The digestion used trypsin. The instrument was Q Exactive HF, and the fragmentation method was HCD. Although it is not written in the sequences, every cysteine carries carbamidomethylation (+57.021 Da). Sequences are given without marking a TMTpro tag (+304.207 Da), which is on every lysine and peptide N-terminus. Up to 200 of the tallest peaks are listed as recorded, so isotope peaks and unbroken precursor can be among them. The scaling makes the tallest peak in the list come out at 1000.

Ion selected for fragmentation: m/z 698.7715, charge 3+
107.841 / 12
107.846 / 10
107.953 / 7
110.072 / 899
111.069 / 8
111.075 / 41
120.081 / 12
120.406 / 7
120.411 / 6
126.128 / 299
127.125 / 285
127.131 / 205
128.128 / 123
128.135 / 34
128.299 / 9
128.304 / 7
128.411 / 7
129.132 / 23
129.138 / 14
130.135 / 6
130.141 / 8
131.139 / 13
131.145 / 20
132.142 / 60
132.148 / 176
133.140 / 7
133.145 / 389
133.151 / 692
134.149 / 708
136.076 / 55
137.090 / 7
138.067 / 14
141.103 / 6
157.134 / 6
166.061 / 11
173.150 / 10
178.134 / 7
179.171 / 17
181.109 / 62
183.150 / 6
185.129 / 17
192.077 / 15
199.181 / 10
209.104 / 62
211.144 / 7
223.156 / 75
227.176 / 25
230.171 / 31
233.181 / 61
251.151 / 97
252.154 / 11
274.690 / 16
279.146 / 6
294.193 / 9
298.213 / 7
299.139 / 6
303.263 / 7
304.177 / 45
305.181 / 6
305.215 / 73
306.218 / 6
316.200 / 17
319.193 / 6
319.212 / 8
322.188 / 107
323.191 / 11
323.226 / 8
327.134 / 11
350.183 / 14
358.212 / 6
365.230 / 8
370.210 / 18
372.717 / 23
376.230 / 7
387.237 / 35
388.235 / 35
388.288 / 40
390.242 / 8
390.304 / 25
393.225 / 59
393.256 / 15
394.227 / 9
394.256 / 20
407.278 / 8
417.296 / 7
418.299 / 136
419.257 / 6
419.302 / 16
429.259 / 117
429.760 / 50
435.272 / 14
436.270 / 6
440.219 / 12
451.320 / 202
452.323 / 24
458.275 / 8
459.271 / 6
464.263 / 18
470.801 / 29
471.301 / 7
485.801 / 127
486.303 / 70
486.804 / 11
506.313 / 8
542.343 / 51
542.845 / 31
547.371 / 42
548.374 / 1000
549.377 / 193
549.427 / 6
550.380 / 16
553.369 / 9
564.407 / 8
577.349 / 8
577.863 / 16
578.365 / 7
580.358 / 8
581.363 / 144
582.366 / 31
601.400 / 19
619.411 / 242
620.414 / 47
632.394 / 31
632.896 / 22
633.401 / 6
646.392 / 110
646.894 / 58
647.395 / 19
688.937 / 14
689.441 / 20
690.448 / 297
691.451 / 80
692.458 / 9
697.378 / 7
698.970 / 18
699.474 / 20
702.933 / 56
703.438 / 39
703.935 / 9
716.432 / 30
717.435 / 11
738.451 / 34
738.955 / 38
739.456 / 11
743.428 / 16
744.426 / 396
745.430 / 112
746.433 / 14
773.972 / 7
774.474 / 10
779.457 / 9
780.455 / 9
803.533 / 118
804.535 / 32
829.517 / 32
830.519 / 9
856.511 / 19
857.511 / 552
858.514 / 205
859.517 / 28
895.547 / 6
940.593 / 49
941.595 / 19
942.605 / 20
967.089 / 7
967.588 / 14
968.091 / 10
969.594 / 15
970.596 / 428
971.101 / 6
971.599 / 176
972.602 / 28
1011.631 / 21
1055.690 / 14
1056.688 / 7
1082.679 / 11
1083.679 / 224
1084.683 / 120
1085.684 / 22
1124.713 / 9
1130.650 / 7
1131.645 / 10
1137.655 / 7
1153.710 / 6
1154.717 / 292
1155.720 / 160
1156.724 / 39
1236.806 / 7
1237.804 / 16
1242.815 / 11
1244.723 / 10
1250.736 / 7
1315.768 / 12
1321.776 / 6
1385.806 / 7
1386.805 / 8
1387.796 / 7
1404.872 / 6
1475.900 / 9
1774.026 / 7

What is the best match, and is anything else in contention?
LYYILLAHLAAPK
Confidence in the match: secure, 99%
Lower-ranked matches: none in contention

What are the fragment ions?
110.072 = imm H; 111.075 = imm H isotope; 126.128 = reporter; 127.125 = reporter; 127.131 = reporter; 128.128 = reporter; 128.135 = reporter; 129.132 = reporter; 129.138 = reporter; 130.135 = reporter; 130.141 = reporter; 131.139 = reporter; 131.145 = reporter; 132.142 = reporter; 132.148 = reporter; 133.140 = reporter; 133.145 = reporter; 133.151 = reporter; 134.149 = reporter; 136.076 = imm Y; 157.134 = int LA-CO; 181.109 = int AH-CO; 185.129 = int LA; 199.181 = int IL-CO; 209.104 = int AH; 223.156 = int HL-CO; 227.176 = int IL; 251.151 = int HL; 252.154 = int HL isotope; 274.690 = y2++; 298.213 = int LLA; 299.139 = int YY-CO; 305.215 = whole tag; 306.218 = whole tag isotope; 322.188 = int LAH; 323.191 = int LAH isotope; 327.134 = int YY; 390.242 = int YIL; 390.304 = a1; 393.225 = int AHLA; 394.227 = int AHLA isotope; 418.299 = b1; 419.302 = b1 isotope; 435.272 = int LLAH; 440.219 = int YYI; 451.320 = y1; 452.323 = y1 isotope; 470.801 = y6++; 471.301 = y6++ isotope; 548.374 = y2; 549.377 = y2 isotope; 550.380 = y2 2nd isotope; 553.369 = a2; 581.363 = b2; 582.366 = b2 isotope; 601.400 = y3-H2O; 619.411 = y3; 620.414 = y3 isotope; 646.392 = b8++; 646.894 = b8++ isotope; 647.395 = b8++ 2nd isotope; 690.448 = y4; 691.451 = y4 isotope; 692.458 = y4 2nd isotope; 702.933 = b9++; 703.438 = b9++ isotope; 703.935 = b9++ 2nd isotope; 716.432 = a3; 717.435 = a3 isotope; 738.451 = b10++; 738.955 = b10++ isotope; 739.456 = b10++ 2nd isotope; 744.426 = b3; 745.430 = b3 isotope; 746.433 = b3 2nd isotope; 773.972 = b11++; 774.474 = b11++ isotope; 803.533 = y5; 804.535 = y5 isotope; 829.517 = a4; 830.519 = a4 isotope; 857.511 = b4; 858.514 = b4 isotope; 859.517 = b4 2nd isotope; 940.593 = y6; 941.595 = y6 isotope; 942.605 = a5; 970.596 = b5; 971.599 = b5 isotope; 972.602 = b5 2nd isotope; 1011.631 = y7; 1055.690 = a6; 1056.688 = a6 isotope; 1083.679 = b6; 1084.683 = b6 isotope; 1085.684 = b6 2nd isotope; 1124.713 = y8; 1154.717 = b7; 1155.720 = b7 isotope; 1156.724 = b7 2nd isotope; 1237.804 = y9; 1404.872 = b9; 1475.900 = b10

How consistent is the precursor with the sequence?
We calculate m/z 698.7705, so the error is +1.4 ppm.

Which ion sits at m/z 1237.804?
The peak at m/z 1237.804 belongs to y9, i.e. the last 9 residues (LLAHLAAPK), charge 1+.